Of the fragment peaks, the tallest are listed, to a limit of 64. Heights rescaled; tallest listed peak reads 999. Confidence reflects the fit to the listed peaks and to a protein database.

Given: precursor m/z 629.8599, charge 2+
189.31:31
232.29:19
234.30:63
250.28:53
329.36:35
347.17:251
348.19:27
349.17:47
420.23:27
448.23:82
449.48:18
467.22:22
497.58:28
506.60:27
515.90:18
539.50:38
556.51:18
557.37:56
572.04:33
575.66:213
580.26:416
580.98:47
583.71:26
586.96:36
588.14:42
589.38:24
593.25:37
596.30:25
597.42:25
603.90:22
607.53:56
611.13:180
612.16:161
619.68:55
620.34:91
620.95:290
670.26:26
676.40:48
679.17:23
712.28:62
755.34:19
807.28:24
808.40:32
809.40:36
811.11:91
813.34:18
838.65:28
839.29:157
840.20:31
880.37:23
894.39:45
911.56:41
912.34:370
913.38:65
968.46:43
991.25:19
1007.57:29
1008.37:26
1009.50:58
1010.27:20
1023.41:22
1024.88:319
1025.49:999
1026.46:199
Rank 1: VK(+6.02)GEYEVTPPK(+6.02), probability 99%
PTMs: a heavy SILAC label on K2 and a heavy SILAC label on K11
Molecular formula: C45[13C]12H91N13O18
Error: +3.6 ppm
Bond coverage: 9 of 10
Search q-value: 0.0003
Precursor neutral mass: 1257.705 Da
Residues the ladder does not order: P10-K11
Fragment annotation:
189.31:31 [n/a]
232.29:19 [n/a]
234.30:63 [b2]
250.28:53 [y2]
329.36:35 [n/a]
347.17:251 [y3]
348.19:27 [n/a]
349.17:47 [n/a]
420.23:27 [b4]
448.23:82 [y4]
449.48:18 [n/a]
467.22:22 [n/a]
497.58:28 [n/a]
506.60:27 [n/a]
515.90:18 [n/a]
539.50:38 [n/a]
556.51:18 [n/a]
557.37:56 [n/a]
572.04:33 [n/a]
575.66:213 [n/a]
580.26:416 [y10++]
580.98:47 [n/a]
583.71:26 [n/a]
586.96:36 [n/a]
588.14:42 [n/a]
589.38:24 [n/a]
593.25:37 [n/a]
596.30:25 [n/a]
597.42:25 [n/a]
603.90:22 [n/a]
607.53:56 [n/a]
611.13:180 [n/a]
612.16:161 [n/a]
619.68:55 [n/a]
620.34:91 [n/a]
620.95:290 [parent-H2O++]
670.26:26 [n/a]
676.40:48 [y6]
679.17:23 [n/a]
712.28:62 [b6]
755.34:19 [n/a]
807.28:24 [n/a]
808.40:32 [n/a]
809.40:36 [n/a]
811.11:91 [b7]
813.34:18 [n/a]
838.65:28 [n/a]
839.29:157 [y7]
840.20:31 [y7 iso1]
880.37:23 [n/a]
894.39:45 [b8-H2O]
911.56:41 [n/a]
912.34:370 [b8]
913.38:65 [b8 iso1]
968.46:43 [y8]
991.25:19 [n/a]
1007.57:29 [y9-H2O]
1008.37:26 [n/a]
1009.50:58 [b9]
1010.27:20 [n/a]
1023.41:22 [n/a]
1024.88:319 [n/a]
1025.49:999 [y9]
1026.46:199 [y9 iso1]

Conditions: In terms of species, the sample is from Mus musculus. Conditions of this sample: strain: TtT/GF; material: cultured cells; silac mix: vehicle (light) and SB431542 TGFβ receptor I inhibitor (heavy); fraction: fraction 11. Protease for the digest: trypsin. Note that the instrument was LTQ Orbitrap. Expect fragment mass errors of up to 0.5 m/z.